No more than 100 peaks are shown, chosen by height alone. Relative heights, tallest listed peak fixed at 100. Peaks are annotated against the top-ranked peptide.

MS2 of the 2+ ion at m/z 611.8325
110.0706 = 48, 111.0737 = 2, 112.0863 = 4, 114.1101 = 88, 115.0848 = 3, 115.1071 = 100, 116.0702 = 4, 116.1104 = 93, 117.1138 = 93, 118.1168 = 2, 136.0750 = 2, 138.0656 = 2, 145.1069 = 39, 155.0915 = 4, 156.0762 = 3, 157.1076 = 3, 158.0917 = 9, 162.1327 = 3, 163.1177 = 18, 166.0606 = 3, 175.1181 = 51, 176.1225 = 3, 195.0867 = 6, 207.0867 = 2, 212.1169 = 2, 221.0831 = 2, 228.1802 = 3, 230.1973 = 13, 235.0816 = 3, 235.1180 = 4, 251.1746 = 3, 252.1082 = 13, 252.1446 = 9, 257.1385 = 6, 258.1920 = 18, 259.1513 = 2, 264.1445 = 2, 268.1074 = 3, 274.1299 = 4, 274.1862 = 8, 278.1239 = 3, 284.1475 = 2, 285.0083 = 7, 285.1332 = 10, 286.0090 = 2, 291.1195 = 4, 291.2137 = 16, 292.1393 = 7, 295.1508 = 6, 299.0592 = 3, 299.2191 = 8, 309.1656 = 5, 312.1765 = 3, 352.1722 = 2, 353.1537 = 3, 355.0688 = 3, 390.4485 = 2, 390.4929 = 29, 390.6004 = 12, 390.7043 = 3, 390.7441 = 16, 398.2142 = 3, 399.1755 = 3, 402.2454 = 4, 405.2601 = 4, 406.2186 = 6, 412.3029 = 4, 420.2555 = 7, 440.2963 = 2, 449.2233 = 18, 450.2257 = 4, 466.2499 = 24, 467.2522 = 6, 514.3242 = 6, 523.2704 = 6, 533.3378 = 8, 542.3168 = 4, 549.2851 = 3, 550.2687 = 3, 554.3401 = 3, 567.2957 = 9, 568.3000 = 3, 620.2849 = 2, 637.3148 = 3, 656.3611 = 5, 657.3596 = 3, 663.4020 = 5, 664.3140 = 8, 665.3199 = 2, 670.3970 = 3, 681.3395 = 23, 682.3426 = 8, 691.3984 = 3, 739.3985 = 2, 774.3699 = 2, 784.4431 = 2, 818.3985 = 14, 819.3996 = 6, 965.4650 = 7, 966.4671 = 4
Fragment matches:
  115.1071 tag reporter
  117.1138 tag reporter
  116.1104 tag reporter
  114.1101 tag reporter
  175.1181 y1
  110.0706 immonium H
  145.1069 cleaved tag
  466.2499 y4
  681.3395 y6
  449.2233 y4-NH3
  258.1920 b1
  818.3985 y7
  230.1973 a1
  252.1082 internal-HN
  285.1332 internal-FH
  567.2957 y5
  158.0917 y1-NH3
  682.3426 y6 M+1
  664.3140 y6-NH3
  965.4650 y8
  292.1393 internal-PGH
  295.1508 y2-NH3
  257.1385 internal-FH-CO
  514.3242 a3
  467.2522 y4 M+1
  819.3996 y7 M+1
  195.0867 internal-GH
  656.3611 b4
  966.4671 y8 M+1
  405.2601 b2
  450.2257 y4-NH3 M+1
  112.0863 immonium R-NH3
  542.3168 b3
  399.1755 internal-FHN
  312.1765 y2
  549.2851 y5-H2O
  550.2687 y5-NH3
  657.3596 b4 M+1
  353.1537 internal-HNT
  157.1076 y1-H2O
  568.3000 y5 M+1
  176.1225 y1 M+1
  118.1168 tag reporter M+1
  111.0737 immonium H M+1
  665.3199 y6-NH3 M+1
  352.1722 y3-NH3
  739.3985 b5-H2O
Likeliest peptide: [+144.1021]-LFHNTPGHR
Chance of being right: 99%
Chemical formula: C52[13C]3H83N18[15N]O13
Precursor error: +1.3 ppm
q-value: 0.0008
Observed mass: 1221.650 Da

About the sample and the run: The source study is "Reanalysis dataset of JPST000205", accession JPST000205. This one is from Homo sapiens. iTRAQ 4-plex labelled peptides from HCT116 clones, SCX fractionation, reversed-phase LC-MS/MS on LTQ Orbitrap Velos with HCD (and CID) fragmentation. Proteins were subjected to digestion with trypsin. Mass spectrometer: LTQ Orbitrap Velos.